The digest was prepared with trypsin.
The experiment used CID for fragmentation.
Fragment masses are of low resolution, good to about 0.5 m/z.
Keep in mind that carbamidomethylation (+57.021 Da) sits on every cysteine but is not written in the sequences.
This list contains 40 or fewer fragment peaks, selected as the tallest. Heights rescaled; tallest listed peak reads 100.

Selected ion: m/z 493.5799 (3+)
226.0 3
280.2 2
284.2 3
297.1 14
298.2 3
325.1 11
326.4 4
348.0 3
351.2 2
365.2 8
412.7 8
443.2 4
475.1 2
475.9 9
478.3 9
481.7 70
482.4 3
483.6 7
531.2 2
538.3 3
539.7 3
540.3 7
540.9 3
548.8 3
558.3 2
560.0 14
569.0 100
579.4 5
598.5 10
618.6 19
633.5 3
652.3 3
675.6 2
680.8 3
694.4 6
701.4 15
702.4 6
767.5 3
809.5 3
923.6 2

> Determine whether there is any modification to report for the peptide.
No, none.

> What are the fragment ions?
365.2 = y3 +FAK, 478.3 = y4 +L, 579.4 = y5 +T, 694.4 = y6 +D, 809.5 = y7 +D, 923.6 = y9 +GG, 540.3 = y10++ +R, 569.0 = y11++ +G, 618.6 = y12++ +V, 675.6 = y13++ +N, 560.0 = y11-H2O++, 226.0 = b2-H2O, 325.1 = b3-H2O, 538.3 = b5-H2O, 652.3 = b7-H2O

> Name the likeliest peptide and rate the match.
ENVGRGGDDTLFAK, 0.99

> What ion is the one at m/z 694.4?
The ion y6 gives the peak at m/z 694.4; it corresponds to the last 6 residues (DTLFAK), charge 1+.

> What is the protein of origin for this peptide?
Large ribosomal subunit protein bL27 (rpmA, P05657), residues 57 to 70.

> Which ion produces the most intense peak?
Ion: y11++. m/z: 569.0. Corresponds to the last 11 residues (GRGGDDTLFAK), charge 2+.

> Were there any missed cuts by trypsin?
The missed-cleavage count is 1, with no cut after R5.